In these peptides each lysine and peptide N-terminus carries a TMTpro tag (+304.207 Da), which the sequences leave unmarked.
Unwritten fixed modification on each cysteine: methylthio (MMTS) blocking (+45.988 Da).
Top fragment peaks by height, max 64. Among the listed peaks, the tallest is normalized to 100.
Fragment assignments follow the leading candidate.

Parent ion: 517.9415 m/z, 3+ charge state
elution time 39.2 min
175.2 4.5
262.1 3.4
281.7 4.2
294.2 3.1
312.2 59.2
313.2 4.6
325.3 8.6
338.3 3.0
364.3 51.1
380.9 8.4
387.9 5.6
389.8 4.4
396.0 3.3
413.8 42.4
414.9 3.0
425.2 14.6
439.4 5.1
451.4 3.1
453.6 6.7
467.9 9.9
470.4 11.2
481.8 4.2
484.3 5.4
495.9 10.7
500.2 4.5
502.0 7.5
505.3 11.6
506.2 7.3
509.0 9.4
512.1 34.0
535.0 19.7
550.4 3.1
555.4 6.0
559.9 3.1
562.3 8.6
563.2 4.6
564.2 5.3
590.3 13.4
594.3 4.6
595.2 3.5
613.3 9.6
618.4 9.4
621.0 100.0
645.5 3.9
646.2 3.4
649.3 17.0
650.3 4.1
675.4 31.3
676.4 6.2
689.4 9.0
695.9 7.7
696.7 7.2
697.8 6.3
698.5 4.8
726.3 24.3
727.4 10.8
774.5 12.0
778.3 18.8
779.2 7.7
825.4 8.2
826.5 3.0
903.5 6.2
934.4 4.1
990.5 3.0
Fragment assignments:
175.2  y1
262.1  y2
281.7  y4++
312.2  y8+++
325.3  y5++
380.9  y6-H2O++
387.9  b5++
389.8  y6++
425.2  y3
439.4  y7++
467.9  y8++
495.9  b7++
505.3  b2
512.1  p-H2O+++
559.9  y10++
562.3  y4
564.2  b8++
590.3  a3
618.4  b3
649.3  y5
650.3  y5 iso1
675.4  b4
676.4  b4 iso1
689.4  b10++
774.5  b5
778.3  y6
779.2  y6 iso1
903.5  b6
934.4  y8
990.5  b7
Potential peptides:
1) EALGVESHYSR	high, 99%
Monoisotopic mass: 1550.8014 Da; Precursor mass error: +0.8 ppm; Cleavages seen: 10 of 10; Organism: Homo sapiens

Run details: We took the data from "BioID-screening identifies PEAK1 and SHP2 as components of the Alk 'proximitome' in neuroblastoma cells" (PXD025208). Sampled organism(s): Homo sapiens. Sample details: strain: neuroblastoma cell line expressing inducible ALK-BirA*; material: cells; extract: streptavidin pull-down of biotinylated proteins. Proteolysis was carried out with trypsin. Which instrument and fragmentation? Orbitrap Fusion Lumos and CID. Low-resolution MS/MS; allow 0.5 m/z on fragment masses.